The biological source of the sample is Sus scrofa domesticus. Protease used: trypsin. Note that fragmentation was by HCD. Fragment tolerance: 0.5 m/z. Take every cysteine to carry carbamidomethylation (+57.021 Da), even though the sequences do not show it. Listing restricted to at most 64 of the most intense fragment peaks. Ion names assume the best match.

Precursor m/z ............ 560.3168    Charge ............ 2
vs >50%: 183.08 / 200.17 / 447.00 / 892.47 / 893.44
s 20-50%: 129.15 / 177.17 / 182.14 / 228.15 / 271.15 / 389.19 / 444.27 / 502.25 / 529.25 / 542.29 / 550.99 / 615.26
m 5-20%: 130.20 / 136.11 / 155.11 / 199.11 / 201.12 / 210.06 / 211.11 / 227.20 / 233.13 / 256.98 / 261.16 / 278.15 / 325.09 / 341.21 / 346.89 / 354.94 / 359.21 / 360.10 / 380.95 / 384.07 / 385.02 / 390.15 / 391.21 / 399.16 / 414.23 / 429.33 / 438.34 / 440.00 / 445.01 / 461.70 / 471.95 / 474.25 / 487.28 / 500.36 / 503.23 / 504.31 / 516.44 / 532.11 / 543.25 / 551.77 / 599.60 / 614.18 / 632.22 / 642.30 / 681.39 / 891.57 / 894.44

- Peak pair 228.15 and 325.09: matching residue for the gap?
  The match is proline (P): gap 96.94, residue mass 97.05.

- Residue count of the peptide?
  It has 9 residues.

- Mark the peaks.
  278.15 is y(2) +MK | 391.21 is y(3) +I | 504.31 is y(4) +I | 632.22 is y(5) +Q | 892.47 is y(7) +PY | 447.00 is y(7) 2+ | 228.15 is b(2) +QV | 325.09 is b(3) +P | 129.15 is y(1)-H2O | 261.16 is y(2)-NH3 | 210.06 is b(2)-H2O | 200.17 is a(2) | 136.11 is Imm-Y | 893.44 is y(7) iso1

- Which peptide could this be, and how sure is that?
    QVPYQIIMK 0.99